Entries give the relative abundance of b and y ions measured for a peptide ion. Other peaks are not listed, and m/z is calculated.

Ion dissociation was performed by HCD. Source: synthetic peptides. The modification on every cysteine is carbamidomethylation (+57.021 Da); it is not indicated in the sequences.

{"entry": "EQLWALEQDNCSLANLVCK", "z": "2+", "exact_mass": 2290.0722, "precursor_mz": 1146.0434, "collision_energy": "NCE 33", "peakList": [[147.113, 18, "y1"], [258.108, 61, "b2"], [307.143, 100, "y2"], [371.193, 78, "b3"], [406.212, 41, "y3"], [519.296, 39, "y4"], [557.272, 22, "b4"], [628.309, 58, "b5"], [633.339, 50, "y5"], [704.376, 55, "y6"], [741.393, 20, "b6"], [870.436, 12, "b7"], [904.492, 33, "y8"], [1064.523, 13, "y9"], [1178.566, 21, "y10"], [1293.593, 56, "y11"], [1421.651, 34, "y12"], [1734.815, 13, "y15"]]}

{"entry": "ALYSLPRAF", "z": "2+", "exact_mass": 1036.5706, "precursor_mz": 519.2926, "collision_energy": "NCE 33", "peakList": [[166.086, 1, "y1"], [185.128, 24, "b2"], [302.184, 2, "y5++"], [348.192, 2, "b3"], [393.224, 2, "y3"], [427.232, 1, "y7++"], [435.224, 3, "b4"], [490.277, 80, "y4"], [603.361, 27, "y5"], [690.393, 96, "y6"], [853.457, 100, "y7"], [966.541, 2, "y8"]]}

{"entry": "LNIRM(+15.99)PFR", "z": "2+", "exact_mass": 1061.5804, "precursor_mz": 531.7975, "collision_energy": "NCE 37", "peakList": [[175.119, 100, "y1"], [228.134, 72, "b2"], [322.187, 3, "y2"], [322.681, 4, "b5++"], [341.218, 5, "b3"], [418.234, 9, "y6++"], [419.240, 39, "y3"], [475.255, 4, "y7++"], [497.319, 32, "b4"], [566.276, 7, "y4"], [644.355, 5, "b5"], [835.461, 1, "y6"], [888.476, 3, "b7"]]}

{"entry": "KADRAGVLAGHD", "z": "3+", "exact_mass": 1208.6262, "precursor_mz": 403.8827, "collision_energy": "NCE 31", "peakList": [[134.045, 2, "y1"], [256.627, 2, "y5++"], [271.104, 26, "y2"], [328.125, 17, "y3"], [349.701, 4, "b7++"], [399.162, 19, "y4"], [406.243, 5, "b8++"], [441.761, 3, "b9++"], [448.241, 11, "y9++"], [470.272, 7, "b10++"], [505.754, 17, "y10++"], [512.246, 11, "y5"], [541.273, 100, "y11++"], [599.326, 2, "b6"], [611.315, 1, "y6"], [668.336, 2, "y7"], [698.394, 4, "b7"], [739.373, 2, "y8"]]}